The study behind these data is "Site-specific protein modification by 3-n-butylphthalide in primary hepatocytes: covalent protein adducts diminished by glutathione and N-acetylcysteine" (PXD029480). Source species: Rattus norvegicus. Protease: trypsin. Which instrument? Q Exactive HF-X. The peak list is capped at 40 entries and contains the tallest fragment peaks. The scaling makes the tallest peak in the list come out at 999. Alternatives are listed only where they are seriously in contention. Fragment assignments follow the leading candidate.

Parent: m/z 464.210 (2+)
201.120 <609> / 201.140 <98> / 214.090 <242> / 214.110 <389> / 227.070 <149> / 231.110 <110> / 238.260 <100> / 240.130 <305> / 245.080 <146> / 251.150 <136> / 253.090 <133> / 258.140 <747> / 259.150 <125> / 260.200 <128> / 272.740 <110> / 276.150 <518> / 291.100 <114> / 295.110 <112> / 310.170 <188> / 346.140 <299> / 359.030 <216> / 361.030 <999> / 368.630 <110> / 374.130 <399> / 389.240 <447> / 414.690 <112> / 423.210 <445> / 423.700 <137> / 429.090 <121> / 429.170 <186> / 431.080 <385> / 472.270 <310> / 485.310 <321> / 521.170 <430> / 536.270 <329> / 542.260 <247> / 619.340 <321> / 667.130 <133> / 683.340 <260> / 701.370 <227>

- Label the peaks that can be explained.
  227.070 b2-H2O
245.080 b2
258.140 y2-H2O
276.150 y2
374.130 b3-H2O
389.240 y3
521.170 b4-H2O
536.270 y4
619.340 y5-CH4SO
683.340 y5

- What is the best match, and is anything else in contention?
  - EDFM[Oxidation]IEK - 98%

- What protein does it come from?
  Cytochrome P450 2A1 (Cyp2a1, P11711), residues 244 to 250 (not unique: other genes encoding it, 1).

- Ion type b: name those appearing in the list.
  b2.

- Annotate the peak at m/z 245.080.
  That's b2 at m/z 245.080, in other words the first 2 residues (ED), charge 1+.